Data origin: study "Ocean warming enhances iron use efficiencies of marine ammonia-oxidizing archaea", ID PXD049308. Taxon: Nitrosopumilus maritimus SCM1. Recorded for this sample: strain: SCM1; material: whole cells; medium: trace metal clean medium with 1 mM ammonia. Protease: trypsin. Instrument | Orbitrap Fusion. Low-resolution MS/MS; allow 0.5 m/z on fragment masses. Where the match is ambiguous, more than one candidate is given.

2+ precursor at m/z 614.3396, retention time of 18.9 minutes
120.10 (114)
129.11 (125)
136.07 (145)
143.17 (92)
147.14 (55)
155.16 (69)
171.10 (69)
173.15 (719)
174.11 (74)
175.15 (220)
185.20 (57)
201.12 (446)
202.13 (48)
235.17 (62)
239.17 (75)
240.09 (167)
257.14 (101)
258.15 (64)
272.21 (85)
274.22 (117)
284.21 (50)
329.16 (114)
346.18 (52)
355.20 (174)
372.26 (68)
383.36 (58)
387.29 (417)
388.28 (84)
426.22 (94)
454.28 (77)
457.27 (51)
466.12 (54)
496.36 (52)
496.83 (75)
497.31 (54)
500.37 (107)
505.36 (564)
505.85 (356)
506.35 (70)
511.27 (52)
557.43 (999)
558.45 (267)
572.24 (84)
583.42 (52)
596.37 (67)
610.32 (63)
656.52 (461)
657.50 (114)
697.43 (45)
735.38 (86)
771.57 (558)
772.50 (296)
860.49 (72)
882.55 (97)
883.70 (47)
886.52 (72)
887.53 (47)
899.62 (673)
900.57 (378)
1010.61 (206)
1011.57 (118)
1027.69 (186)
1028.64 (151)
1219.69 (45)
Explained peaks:
m/z 175.15: y1 +R
m/z 274.22: y2 +V
m/z 387.29: y3 +L
m/z 500.37: y4 +I
m/z 557.43: y5 +G
m/z 656.52: y6 +V
m/z 771.57: y7 +D
m/z 899.62: y8 +Q
m/z 1027.69: y9 +Q
m/z 201.12: b2 +AE
m/z 329.16: b3 +Q
m/z 457.27: b4 +Q
m/z 572.24: b5 +D
m/z 257.14: y2-NH3
m/z 882.55: y8-NH3
m/z 1010.61: y9-NH3
m/z 505.36: y9-H2O++
m/z 173.15: a2
m/z 388.28: y3 isotope
m/z 558.45: y5 isotope
m/z 657.50: y6 isotope
m/z 772.50: y7 isotope
m/z 883.70: y8-NH3 isotope
m/z 900.57: y8 isotope
m/z 1011.57: y9-NH3 isotope
m/z 1028.64: y9 isotope
Possible peptides:
* AEQQDVGILVR [0.99]
Calculated monoisotopic mass: 1226.6619 Da
Error: +2.2 ppm
Intensity explained: 71%
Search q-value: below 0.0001
Residues whose order the peaks leave open: A1-E2